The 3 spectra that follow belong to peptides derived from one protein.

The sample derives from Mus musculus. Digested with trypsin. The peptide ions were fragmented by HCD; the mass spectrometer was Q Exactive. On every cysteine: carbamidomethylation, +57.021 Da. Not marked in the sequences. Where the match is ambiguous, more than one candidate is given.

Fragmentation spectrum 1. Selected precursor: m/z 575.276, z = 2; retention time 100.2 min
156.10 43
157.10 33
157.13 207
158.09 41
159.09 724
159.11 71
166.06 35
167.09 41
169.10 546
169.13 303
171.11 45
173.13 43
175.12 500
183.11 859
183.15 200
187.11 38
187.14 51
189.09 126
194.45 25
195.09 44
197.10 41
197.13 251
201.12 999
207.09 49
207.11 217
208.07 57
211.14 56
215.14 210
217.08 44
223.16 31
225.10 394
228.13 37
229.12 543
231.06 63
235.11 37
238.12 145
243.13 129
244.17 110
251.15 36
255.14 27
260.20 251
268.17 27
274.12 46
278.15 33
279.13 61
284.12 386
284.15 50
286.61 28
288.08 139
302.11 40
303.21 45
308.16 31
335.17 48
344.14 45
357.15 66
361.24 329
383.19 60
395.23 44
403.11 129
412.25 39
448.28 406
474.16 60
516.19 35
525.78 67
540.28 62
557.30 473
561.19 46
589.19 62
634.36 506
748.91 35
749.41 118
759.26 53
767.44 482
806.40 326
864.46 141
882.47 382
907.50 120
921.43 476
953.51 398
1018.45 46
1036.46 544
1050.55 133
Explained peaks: 260.20 is y(2), 361.24 is y(3), 448.28 is y(4), 634.36 is y(5), 806.40 is y(7), 921.43 is y(8), 1036.46 is y(9), 229.12 is b(2), 344.14 is b(3), 516.19 is b(5), 1018.45 is y(9)-H2O, 201.12 is a(2), 288.08 is int DDG, 403.11 is int DDGD, 474.16 is int DGDW, 159.09 is Imm-W
Putative peptide: LDDGDWSTLK (confident, 99%)

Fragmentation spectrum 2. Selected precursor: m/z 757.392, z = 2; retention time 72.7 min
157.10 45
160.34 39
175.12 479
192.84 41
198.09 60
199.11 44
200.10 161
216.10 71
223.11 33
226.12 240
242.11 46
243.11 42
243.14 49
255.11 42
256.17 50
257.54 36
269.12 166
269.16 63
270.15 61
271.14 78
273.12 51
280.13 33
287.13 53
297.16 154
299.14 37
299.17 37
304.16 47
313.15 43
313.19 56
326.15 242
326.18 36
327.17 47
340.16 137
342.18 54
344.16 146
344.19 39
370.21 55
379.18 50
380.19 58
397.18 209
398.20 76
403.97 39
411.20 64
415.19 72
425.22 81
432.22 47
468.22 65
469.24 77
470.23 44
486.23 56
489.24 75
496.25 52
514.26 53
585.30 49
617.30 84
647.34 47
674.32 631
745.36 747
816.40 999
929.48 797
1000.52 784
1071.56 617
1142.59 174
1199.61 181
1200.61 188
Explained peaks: 175.12 is y(1), 304.16 is y(2), 432.22 is y(4), 489.24 is y(5), 617.30 is y(7), 674.32 is y(8), 745.36 is y(9), 816.40 is y(10), 929.48 is y(11), 1000.52 is y(12), 1071.56 is y(13), 1142.59 is y(14), 1199.61 is y(15), 157.10 is b(2), 514.26 is b(7), 585.30 is b(8), 287.13 is y(2)-NH3, 415.19 is y(4)-NH3, 226.12 is b(3)-H2O, 297.16 is b(4)-H2O, 425.22 is b(6)-H2O, 496.25 is b(7)-H2O, 198.09 is int GSA-H2O, 200.10 is int AGA, 216.10 is int GSA, 243.11 is int GGAG, 256.17 is int AAL, 271.14 is int AGAA, 273.12 is int GSAG, 313.19 is int LAAG, 1200.61 is y(15) iso1
Putative peptide: VGSAGAAALAAGGAGGAER (confident, 99%)

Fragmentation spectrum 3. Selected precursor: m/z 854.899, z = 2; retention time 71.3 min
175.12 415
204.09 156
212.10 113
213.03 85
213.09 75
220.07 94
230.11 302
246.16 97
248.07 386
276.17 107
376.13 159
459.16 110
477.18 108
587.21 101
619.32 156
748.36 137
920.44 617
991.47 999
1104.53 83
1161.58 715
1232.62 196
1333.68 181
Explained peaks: 175.12 is y(1), 246.16 is y(2), 619.32 is y(6), 748.36 is y(7), 920.44 is y(9), 991.47 is y(10), 1161.58 is y(12), 1232.62 is y(13), 1333.68 is y(14), 248.07 is b(2), 376.13 is b(3), 477.18 is b(4), 459.16 is b(4)-H2O, 220.07 is a(2), 212.10 is int QT-H2O, 230.11 is int QT
Putative peptide: SCQTAGIATAESSAQAR (confident, 99%)

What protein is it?
Cytoplasmic dynein 2 intermediate chain 2 (Dync2i2, Q5U4F6).

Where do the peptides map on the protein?
VGSAGAAALAAGGAGGAER (13-31), SCQTAGIATAESSAQAR (64-80), LDDGDWSTLK (184-193).

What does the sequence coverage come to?
Together they cover 46 out of 537 residues (9%).